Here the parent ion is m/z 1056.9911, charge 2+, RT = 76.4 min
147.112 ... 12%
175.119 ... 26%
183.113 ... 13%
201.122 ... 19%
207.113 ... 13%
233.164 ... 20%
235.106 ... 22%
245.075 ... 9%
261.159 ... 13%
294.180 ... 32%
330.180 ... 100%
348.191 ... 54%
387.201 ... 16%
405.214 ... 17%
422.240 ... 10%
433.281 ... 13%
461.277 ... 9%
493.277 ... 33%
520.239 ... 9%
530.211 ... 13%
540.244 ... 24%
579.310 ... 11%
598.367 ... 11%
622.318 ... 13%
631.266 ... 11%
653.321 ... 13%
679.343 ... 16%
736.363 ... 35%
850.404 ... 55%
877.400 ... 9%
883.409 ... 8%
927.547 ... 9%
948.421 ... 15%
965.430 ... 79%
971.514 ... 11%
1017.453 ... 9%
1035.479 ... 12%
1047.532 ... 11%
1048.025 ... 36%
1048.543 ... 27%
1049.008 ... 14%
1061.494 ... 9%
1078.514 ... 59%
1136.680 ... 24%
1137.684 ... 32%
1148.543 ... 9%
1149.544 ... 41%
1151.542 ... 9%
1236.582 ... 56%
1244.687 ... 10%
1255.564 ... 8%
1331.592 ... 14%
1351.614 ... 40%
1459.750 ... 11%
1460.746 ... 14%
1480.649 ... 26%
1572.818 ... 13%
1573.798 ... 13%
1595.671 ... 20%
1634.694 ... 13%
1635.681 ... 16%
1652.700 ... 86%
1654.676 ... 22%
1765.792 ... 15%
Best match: ISFLGDEDSALDNGGEAQFK
Confidence: 0.99
Mods: none
Formula: C91H137N23O35
Error: +1.4 ppm
Explained intensity: 70%
Source protein: Myotubularin-related protein 12 (Mtmr12, Q80TA6)
Position in protein: 82-101
Organism: Mus musculus
Observed mass: 2111.968 Da
Residues whose order the peaks leave open: I1-S2
Matched peaks:
y1	147.112
y2	294.180
y3	422.240
y4	493.277
y5	622.318
y6	679.343
y7	736.363
y8	850.404
y9	965.430
y10	1078.514
y11	1149.544
y12	1236.582
y13	1351.614
y14	1480.649
y15	1595.671
y16	1652.700
y17	1765.792
y17^2	883.409
b2	201.122
b3	348.191
b4	461.277
b8	877.400
b11	1148.543
y3-17	405.214
y10-17	1061.494
y16-18	1634.694
y16-17	1635.681
b2-18	183.113
b3-18	330.180
b10-18	1017.453
a4	433.281
SF-28 internal	207.113
FL-28 internal	233.164
SF internal	235.106
DE internal	245.075
FL internal	261.159

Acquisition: The biological source of the sample is Mus musculus. Recorded for this sample: strain: C57BL/6; material: jejunum enterocytes. Proteins were digested with trypsin. Fragmentation by HCD.